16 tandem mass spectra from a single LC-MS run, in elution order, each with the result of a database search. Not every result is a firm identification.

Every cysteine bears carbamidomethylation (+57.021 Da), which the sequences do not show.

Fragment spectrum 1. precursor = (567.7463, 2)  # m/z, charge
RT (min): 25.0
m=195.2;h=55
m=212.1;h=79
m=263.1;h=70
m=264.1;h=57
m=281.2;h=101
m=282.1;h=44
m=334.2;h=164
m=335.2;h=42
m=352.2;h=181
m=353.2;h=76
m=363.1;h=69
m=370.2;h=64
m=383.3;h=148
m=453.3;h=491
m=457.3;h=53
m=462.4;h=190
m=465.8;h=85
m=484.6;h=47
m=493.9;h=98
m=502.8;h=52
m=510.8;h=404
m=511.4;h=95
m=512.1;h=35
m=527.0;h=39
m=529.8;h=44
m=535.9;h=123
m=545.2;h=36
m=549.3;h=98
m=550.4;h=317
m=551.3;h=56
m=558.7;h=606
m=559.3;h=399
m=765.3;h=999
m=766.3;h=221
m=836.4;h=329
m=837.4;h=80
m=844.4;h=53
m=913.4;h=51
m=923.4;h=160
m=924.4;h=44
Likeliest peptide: NPSAPRCM(ox)W - firm
Identified fragments:
  195.2 b2-NH3
  212.1 b2
  281.2 b3-H2O
  334.2 y2-H2O
  352.2 y2 or b4-H2O
  370.2 b4
  383.3 y5^2+
  453.3 y7-H2O^2+
  462.4 y7^2+
  465.8 b8^2+
  510.8 y8^2+
  512.1 y3
  558.7 parent-H2O^2+
  765.3 y5
  836.4 y6
  837.4 y6 isotope
  913.4 b8-NH3
  923.4 y7
  924.4 y7 isotope

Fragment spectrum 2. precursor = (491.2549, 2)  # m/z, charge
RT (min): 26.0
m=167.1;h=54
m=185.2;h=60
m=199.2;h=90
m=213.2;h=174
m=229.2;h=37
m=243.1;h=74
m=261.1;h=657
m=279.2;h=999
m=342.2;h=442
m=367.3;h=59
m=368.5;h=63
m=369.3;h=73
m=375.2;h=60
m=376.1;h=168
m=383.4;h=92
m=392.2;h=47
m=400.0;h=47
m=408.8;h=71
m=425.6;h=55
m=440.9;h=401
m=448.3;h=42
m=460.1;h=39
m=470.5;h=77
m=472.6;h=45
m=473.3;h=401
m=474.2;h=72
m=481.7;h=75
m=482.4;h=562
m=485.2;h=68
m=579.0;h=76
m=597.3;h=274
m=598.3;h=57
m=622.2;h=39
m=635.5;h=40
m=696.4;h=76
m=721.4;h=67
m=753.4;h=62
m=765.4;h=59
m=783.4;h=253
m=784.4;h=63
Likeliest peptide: TPSVSRTSF - firm
Identified fragments:
  199.2 b2
  367.3 b4-H2O
  383.4 y7-H2O^2+
  392.2 y7^2+
  440.9 y8^2+
  482.4 parent-H2O^2+
  597.3 y5
  598.3 y5 isotope
  696.4 y6
  765.4 y7-H2O
  783.4 y7
  784.4 y7 isotope

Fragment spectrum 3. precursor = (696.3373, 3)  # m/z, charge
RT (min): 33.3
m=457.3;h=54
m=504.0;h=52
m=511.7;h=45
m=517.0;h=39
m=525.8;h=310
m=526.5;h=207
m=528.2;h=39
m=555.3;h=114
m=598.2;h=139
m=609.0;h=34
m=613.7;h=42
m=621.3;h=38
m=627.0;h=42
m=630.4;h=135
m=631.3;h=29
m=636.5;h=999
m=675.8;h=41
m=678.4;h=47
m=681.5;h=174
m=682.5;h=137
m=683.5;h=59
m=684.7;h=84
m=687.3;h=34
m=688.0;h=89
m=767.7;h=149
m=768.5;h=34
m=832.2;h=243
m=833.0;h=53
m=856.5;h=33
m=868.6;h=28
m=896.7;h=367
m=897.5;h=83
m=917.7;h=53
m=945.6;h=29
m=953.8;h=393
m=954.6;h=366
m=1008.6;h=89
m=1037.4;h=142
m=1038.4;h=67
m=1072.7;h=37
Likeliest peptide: RPRFSPATHPSEGLEENY - good
Identified fragments:
  457.3 b8^2+
  525.8 b9^2+
  555.3 b15^3+
  598.2 b16^3+
  767.7 b14^2+
  832.2 b15^2+
  896.7 b16^2+
  917.7 y16^2+
  953.8 b17^2+
  1037.4 y9
  1038.4 y9 isotope

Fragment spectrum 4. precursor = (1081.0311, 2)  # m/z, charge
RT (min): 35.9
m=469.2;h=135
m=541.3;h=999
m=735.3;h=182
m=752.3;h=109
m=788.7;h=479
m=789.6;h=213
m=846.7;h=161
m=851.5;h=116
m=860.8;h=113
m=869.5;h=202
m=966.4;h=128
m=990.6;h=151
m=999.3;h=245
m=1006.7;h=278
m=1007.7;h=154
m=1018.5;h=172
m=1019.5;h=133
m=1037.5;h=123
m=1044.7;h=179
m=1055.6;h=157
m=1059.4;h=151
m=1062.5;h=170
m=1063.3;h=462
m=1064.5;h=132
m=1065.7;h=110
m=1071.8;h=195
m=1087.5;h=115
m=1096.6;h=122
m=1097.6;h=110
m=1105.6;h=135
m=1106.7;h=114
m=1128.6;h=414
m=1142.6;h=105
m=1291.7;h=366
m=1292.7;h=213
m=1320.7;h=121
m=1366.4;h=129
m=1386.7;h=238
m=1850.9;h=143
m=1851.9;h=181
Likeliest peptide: SSSSGRATGGGLSSVGGGSSTIKY with an M+1 precursor - tentative
Identified fragments:
  851.5 y9-H2O
  869.5 y9
  1018.5 b12
  1019.5 b12 isotope
  1037.5 y11-H2O or y23^2+
  1055.6 y11
  1071.8 parent-H2O^2+
  1087.5 b13-H2O
  1105.6 b13
  1106.7 b13 isotope
  1142.6 y12
  1291.7 b15
  1292.7 b15 isotope
  1320.7 a16
  1850.9 b22
  1851.9 b22 isotope

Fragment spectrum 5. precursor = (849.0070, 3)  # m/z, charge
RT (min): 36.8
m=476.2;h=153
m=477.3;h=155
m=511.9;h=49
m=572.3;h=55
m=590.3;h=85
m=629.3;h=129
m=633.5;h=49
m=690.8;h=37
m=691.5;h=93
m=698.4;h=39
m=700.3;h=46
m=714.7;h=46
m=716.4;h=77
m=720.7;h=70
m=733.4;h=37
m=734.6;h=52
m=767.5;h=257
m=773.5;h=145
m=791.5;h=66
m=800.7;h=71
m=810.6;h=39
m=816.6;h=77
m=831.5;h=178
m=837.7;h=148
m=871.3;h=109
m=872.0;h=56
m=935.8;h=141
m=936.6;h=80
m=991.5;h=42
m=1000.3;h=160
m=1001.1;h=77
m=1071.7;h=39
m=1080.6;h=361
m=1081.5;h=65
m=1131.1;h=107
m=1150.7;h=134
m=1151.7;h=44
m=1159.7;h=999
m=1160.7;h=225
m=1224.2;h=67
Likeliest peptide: VEGTCEECSIDEDCKSNNGRW - good
Identified fragments:
  629.3 y5-NH3
  633.5 y10^2+
  690.8 y11^2+
  716.4 y6-NH3
  733.4 y6
  871.3 y14^2+
  935.8 y15^2+
  1000.3 y16^2+

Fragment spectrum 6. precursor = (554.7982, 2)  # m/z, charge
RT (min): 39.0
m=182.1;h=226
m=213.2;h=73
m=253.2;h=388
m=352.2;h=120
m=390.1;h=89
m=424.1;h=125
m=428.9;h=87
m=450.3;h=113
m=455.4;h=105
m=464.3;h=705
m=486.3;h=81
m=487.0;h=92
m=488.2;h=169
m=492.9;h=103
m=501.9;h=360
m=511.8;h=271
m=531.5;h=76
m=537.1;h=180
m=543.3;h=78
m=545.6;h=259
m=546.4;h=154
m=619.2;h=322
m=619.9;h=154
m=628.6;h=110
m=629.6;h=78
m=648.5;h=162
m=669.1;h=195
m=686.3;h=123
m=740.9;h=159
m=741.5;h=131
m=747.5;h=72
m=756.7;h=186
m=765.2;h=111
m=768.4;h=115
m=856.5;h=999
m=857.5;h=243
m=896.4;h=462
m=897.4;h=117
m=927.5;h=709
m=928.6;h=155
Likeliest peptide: VLKTDEGIAY - firm
Identified fragments:
  182.1 y1
  213.2 b2
  253.2 y2
  428.9 b8^2+
  464.3 b9^2+
  545.6 parent-H2O^2+
  686.3 b6
  768.4 y7
  856.5 b8
  857.5 b8 isotope
  896.4 y8
  897.4 y8 isotope
  927.5 b9
  928.6 b9 isotope

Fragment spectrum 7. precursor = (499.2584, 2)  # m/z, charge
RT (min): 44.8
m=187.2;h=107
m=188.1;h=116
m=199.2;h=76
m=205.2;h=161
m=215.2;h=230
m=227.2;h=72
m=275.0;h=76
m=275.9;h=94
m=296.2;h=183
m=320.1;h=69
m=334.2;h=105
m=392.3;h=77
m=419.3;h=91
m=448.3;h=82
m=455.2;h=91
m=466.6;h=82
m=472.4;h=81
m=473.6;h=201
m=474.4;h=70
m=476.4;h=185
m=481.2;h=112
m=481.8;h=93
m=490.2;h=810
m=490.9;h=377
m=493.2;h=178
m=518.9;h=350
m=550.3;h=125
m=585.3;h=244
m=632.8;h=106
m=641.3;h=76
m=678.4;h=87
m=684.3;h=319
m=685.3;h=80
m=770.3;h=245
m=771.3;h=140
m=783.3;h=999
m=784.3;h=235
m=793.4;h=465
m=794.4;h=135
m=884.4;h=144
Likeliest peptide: LTVVHQDW - firm
Identified fragments:
  187.2 a2
  188.1 y1-NH3
  205.2 y1
  215.2 b2
  275.9 b5^2+
  296.2 b3-H2O
  320.1 y2
  392.3 y6^2+
  448.3 y3
  490.2 parent-H2O^2+
  550.3 b5
  585.3 y4
  678.4 b6
  684.3 y5
  685.3 y5 isotope
  783.3 y6
  784.3 y6 isotope
  793.4 b7
  794.4 b7 isotope
  884.4 y7

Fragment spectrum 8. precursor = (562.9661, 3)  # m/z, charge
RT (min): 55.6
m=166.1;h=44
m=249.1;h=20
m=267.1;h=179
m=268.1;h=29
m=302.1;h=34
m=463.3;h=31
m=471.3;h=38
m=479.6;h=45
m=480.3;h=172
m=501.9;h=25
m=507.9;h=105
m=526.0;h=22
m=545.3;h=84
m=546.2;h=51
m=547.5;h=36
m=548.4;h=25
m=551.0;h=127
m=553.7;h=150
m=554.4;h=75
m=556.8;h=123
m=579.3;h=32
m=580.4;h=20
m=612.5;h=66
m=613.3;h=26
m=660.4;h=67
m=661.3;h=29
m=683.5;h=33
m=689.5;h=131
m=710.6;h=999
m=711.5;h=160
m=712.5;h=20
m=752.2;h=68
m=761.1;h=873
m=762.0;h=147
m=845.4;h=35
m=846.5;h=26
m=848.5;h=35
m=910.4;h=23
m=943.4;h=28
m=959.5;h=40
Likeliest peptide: RLPVTCNPREPVTF with an M+1 precursor - firm
Identified fragments:
  166.1 y1
  249.1 y2-H2O
  267.1 y2
  463.3 y4
  480.3 y8^2+
  507.9 b13^3+
  556.8 parent-H2O^3+
  612.5 b10^2+
  660.4 y11^2+
  710.6 b12^2+
  761.1 b13^2+
  845.4 y7
  959.5 y8

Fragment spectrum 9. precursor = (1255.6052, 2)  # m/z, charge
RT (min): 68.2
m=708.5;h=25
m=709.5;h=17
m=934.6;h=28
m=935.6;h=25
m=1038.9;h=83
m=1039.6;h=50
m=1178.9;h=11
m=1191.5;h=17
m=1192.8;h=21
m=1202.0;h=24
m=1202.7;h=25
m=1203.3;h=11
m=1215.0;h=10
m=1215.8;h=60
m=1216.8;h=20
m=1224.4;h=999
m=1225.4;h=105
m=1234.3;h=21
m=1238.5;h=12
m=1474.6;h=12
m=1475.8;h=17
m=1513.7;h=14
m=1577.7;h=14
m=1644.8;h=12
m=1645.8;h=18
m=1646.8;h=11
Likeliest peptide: TM(ox)ADRGECVPGEQEPEPILIPR - tentative
Identified fragments:
  708.5 y6
  934.6 y8
  1038.9 y18^2+
  1191.5 y10

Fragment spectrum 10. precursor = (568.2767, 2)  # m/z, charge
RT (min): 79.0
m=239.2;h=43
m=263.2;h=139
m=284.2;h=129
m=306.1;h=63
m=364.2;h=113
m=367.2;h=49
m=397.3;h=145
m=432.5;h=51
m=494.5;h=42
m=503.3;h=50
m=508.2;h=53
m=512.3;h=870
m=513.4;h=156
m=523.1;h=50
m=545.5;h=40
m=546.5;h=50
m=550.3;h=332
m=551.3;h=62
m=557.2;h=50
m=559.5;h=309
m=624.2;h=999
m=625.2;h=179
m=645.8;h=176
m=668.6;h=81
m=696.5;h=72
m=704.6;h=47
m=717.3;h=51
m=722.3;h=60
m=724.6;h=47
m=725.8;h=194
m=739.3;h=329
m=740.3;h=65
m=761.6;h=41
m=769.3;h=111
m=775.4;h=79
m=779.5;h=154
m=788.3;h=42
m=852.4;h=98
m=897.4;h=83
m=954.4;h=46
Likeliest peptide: AIVLDPCQGY - firm
Identified fragments:
  239.2 y2
  284.2 b3
  367.2 y3
  397.3 b4
  512.3 b5
  513.4 b5 isotope
  559.5 parent-H2O^2+
  624.2 y5
  625.2 y5 isotope
  722.3 y6-NH3
  739.3 y6
  740.3 y6 isotope
  769.3 b7
  852.4 y7
  897.4 b8
  954.4 b9

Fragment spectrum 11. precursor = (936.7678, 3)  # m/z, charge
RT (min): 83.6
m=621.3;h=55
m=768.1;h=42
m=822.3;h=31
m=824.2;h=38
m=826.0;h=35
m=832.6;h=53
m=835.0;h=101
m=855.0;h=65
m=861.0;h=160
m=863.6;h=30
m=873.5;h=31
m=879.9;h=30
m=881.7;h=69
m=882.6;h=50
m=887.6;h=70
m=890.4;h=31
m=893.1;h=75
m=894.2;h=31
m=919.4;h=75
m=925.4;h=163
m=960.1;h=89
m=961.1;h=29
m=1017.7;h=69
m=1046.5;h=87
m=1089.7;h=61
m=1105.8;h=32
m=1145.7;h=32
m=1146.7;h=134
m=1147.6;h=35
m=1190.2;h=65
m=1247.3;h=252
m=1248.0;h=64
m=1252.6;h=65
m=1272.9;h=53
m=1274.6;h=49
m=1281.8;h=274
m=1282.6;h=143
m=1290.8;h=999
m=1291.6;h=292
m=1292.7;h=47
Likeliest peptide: GIENSVECRNDFLEVRN(deam)GSNSNSPL - good / GIENSVECRNDFLEVRNGSN(deam)SNSPL - speculative
Identified fragments, assuming the first:
  832.6 b14^2+
  861.0 b23^3+
  890.4 y9
  960.1 b16^2+
  1046.5 y10
  1089.7 b19^2+
  1146.7 b20^2+
  1190.2 b21^2+
  1247.3 b22^2+
  1281.8 b23-H2O^2+
  1290.8 b23^2+

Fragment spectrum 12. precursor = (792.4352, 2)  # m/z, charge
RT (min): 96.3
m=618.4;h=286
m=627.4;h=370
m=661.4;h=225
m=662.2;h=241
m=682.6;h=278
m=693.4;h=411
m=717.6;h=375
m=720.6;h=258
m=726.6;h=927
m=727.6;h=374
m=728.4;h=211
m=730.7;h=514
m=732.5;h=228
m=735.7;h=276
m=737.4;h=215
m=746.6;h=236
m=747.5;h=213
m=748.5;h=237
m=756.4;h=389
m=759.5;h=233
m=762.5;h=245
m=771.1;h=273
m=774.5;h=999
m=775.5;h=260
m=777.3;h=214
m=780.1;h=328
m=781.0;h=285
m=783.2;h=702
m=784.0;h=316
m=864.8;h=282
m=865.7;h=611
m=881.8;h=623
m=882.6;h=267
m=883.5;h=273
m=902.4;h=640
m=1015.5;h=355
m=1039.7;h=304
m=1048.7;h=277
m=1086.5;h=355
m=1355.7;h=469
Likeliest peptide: VVSIVALN(deam)GREESPL - good
Identified fragments:
  682.6 b7
  693.4 y13^2+
  783.2 parent-H2O^2+
  902.4 y8
  1015.5 y9
  1086.5 y10
  1355.7 b13

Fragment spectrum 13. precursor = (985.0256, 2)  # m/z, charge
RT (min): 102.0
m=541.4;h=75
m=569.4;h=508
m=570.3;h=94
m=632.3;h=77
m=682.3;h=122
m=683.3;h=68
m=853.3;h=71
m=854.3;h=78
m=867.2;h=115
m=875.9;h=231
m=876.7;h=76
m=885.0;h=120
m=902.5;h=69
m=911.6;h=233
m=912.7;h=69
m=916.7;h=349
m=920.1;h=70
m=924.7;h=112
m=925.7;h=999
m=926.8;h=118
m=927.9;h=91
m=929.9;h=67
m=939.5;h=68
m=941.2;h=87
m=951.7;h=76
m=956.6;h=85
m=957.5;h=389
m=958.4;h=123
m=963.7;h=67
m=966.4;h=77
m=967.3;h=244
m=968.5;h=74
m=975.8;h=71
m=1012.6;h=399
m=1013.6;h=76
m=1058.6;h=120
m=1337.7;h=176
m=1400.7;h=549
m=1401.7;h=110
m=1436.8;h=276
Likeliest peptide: SIRLVPNMTPEVVGEQVT - firm
Identified fragments:
  541.4 a5
  569.4 b5
  570.3 b5 isotope
  632.3 y6
  875.9 b16^2+ or y16-H2O^2+
  885.0 y16^2+
  911.6 b8
  912.7 b8 isotope
  916.7 b17-H2O^2+
  925.7 b17^2+
  939.5 y9-H2O
  957.5 y9
  958.4 y9 isotope
  1012.6 b9
  1013.6 b9 isotope
  1058.6 y10
  1337.7 b12
  1400.7 y13
  1401.7 y13 isotope
  1436.8 b13

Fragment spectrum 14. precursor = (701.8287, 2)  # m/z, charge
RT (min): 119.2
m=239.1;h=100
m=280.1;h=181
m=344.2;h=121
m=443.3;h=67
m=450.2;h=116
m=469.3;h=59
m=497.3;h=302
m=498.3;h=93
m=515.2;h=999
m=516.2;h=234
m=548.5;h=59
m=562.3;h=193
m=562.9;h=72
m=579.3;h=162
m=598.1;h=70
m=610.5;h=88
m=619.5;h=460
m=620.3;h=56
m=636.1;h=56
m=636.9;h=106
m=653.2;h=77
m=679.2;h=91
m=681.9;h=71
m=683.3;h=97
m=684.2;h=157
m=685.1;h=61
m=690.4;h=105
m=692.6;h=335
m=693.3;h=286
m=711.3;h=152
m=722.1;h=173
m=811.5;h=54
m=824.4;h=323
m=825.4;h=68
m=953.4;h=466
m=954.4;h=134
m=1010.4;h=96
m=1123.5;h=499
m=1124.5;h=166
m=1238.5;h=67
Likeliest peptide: DTHDEILEGLNF - firm
Identified fragments:
  280.1 y2
  450.2 y4
  469.3 b4
  562.3 y5-NH3 or b10^2+
  579.3 y5
  598.1 b5
  619.5 b11^2+
  683.3 a6
  692.6 parent-H2O^2+
  711.3 b6
  824.4 b7
  825.4 b7 isotope
  953.4 b8
  954.4 b8 isotope
  1010.4 b9
  1123.5 b10
  1124.5 b10 isotope

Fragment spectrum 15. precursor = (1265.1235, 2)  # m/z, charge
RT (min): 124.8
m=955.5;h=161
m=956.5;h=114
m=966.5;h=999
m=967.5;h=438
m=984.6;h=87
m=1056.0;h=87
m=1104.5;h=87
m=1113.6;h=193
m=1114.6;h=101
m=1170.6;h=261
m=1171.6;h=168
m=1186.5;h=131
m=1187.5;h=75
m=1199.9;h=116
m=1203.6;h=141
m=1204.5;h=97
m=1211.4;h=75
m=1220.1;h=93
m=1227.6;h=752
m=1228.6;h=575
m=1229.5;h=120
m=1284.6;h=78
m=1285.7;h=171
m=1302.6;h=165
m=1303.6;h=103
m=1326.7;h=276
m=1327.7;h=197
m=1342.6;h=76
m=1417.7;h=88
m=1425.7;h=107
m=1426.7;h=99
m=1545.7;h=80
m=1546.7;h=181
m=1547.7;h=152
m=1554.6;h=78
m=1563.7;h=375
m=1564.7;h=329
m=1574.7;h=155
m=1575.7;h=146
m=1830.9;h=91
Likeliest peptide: NTNQEIFQEVVGGFPSQAQVTVH - good
Identified fragments:
  966.5 y9
  967.5 y9 isotope
  1104.5 b9
  1113.6 y10
  1114.6 y10 isotope
  1170.6 y11
  1171.6 y11 isotope
  1186.5 b10-NH3
  1187.5 b10-NH3 isotope
  1203.6 b10
  1204.5 b10 isotope
  1227.6 y12
  1228.6 y12 isotope
  1284.6 b11-H2O
  1285.7 b11-NH3
  1302.6 b11
  1303.6 b11 isotope
  1326.7 y13
  1327.7 y13 isotope
  1342.6 b12-NH3
  1425.7 y14
  1426.7 y14 isotope
  1545.7 b14-H2O
  1546.7 b14-NH3
  1547.7 b14-NH3 isotope
  1554.6 y15
  1563.7 b14
  1564.7 b14 isotope

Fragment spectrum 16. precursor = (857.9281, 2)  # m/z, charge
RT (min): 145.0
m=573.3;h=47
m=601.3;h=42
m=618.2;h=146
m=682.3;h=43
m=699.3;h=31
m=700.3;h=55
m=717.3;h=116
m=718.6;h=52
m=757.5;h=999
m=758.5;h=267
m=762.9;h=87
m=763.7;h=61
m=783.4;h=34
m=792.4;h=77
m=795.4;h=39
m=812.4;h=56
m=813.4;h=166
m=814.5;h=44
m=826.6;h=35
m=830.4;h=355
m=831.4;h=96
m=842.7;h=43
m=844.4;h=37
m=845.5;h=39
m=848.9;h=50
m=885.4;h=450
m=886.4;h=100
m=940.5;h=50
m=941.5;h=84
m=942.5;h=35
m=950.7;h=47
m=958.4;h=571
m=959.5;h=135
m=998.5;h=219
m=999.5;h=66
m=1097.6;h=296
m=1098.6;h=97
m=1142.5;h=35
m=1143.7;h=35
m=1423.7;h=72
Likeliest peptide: SNAMDVVLQPSPALSW - good
Identified fragments:
  573.3 y5
  601.3 b6-NH3
  618.2 b6
  699.3 b7-H2O
  700.3 b7-NH3
  717.3 b7
  757.5 y7
  758.5 y7 isotope
  812.4 b8-H2O
  813.4 b8-NH3
  814.5 b8-NH3 isotope
  830.4 b8
  831.4 b8 isotope
  848.9 parent-H2O^2+
  885.4 y8
  886.4 y8 isotope
  940.5 b9-H2O
  941.5 b9-NH3
  942.5 b9-NH3 isotope
  958.4 b9
  959.5 b9 isotope
  998.5 y9
  999.5 y9 isotope
  1097.6 y10
  1098.6 y10 isotope
  1142.5 b11
  1423.7 b14

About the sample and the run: This one is from Homo sapiens. Sample details: method: Orbitrap Fusion Lumos, chymotrypsin digest, CID. The sample was digested using chymotrypsin. Peptide fragmentation: CID. MS2 resolution: low (0.5 m/z tolerance).